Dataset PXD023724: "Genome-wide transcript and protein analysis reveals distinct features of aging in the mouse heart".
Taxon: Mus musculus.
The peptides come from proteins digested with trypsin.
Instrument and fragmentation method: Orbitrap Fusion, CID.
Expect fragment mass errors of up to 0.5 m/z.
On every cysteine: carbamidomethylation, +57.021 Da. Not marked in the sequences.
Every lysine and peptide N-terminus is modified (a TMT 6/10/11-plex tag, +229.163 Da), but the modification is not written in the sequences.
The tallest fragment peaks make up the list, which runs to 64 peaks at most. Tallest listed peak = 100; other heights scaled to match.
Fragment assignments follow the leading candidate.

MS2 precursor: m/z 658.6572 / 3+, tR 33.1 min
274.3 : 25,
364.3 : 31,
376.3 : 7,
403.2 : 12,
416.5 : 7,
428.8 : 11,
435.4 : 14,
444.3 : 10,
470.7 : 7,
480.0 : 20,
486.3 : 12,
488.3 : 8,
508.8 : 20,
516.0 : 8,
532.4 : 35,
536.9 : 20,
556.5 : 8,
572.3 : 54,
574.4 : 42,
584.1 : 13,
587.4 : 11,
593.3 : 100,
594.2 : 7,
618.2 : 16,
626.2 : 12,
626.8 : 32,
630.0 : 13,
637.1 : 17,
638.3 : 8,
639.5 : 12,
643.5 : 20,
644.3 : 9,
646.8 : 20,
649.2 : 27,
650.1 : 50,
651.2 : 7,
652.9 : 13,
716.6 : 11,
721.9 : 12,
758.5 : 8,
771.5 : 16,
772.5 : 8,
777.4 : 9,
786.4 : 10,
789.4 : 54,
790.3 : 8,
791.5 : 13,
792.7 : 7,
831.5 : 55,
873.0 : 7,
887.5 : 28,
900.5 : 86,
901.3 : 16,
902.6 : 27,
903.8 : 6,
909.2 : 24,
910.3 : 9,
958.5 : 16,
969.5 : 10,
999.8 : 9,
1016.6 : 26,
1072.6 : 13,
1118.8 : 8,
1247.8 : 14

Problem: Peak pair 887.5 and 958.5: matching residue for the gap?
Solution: Difference 71.0, in line with alanine (A) (residue mass 71.0).

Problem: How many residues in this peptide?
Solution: Number of residues: 15.

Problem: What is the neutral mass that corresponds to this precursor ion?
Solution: 1972.950 Da. Working: subtract the proton mass 1.00728 from the m/z, then multiply by 3.

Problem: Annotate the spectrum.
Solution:
mz,ion
274.3,y2
403.2,y3
532.4,y4
789.4,y6
902.6,y7
1016.6,y8
508.8,y8^2+
574.4,b3
758.5,b5
887.5,b6
958.5,b7
480.0,b7^2+
1072.6,b8
536.9,b8^2+
593.3,b9^2+
721.9,b11^2+
786.4,b12^2+
900.5,b14^2+
771.5,y6-18
556.5,b3-18
777.4,b12-18^2+
790.3,y6 iso1

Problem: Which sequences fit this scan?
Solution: ENTPSEANLQEEEVR
Assignment confidence: confident
Other possibilities: none

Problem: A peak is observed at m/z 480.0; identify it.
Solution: The ion b7^2+ accounts for m/z 480.0: the first 7 residues (ENTPSEA), charge 2+.